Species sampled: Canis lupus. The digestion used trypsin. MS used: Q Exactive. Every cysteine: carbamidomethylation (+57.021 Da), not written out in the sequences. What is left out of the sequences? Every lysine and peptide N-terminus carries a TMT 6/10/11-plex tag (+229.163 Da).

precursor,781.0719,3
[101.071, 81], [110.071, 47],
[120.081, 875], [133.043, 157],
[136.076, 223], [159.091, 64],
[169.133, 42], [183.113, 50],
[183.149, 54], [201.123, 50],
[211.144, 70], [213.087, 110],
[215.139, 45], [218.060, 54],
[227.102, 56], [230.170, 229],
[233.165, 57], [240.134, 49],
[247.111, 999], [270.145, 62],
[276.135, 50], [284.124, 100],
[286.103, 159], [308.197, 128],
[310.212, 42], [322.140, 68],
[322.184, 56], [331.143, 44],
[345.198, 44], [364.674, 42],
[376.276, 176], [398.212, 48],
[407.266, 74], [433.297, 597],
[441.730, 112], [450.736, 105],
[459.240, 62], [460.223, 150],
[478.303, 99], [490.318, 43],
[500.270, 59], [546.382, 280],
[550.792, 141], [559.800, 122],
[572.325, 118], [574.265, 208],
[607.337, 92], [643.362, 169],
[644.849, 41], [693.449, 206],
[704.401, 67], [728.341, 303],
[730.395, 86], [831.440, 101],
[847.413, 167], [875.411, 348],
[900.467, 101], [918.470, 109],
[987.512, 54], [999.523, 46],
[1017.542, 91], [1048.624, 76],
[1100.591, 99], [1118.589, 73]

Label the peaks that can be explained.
{"y2 +PM": 247.111, "b1 +D": 345.198, "b2 +N": 459.240, "b3 +I": 572.325, "b4 +A": 643.362, "b5 +S": 730.395, "b6 +T": 831.440, "b7 +S": 918.470, "b8 +V": 1017.542, "b9 +T": 1118.589, "b7-H2O": 900.467, "b8-H2O": 999.523, "internal-TGY": 322.140, "internal-LGC": 331.143, "imm C(cam)": 133.043, "imm Y": 136.076, "cleaved tag": 230.170}

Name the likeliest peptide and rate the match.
{"DNIASTSVTLGCLVTGYLPM": "99%"}

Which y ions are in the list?
y2.

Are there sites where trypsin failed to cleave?
Zero.

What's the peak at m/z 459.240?
The peak at m/z 459.240 is b2: the first 2 residues (DN), charge 1+.

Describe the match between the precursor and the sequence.
Theoretical m/z 781.0709; mass error +1.3 ppm.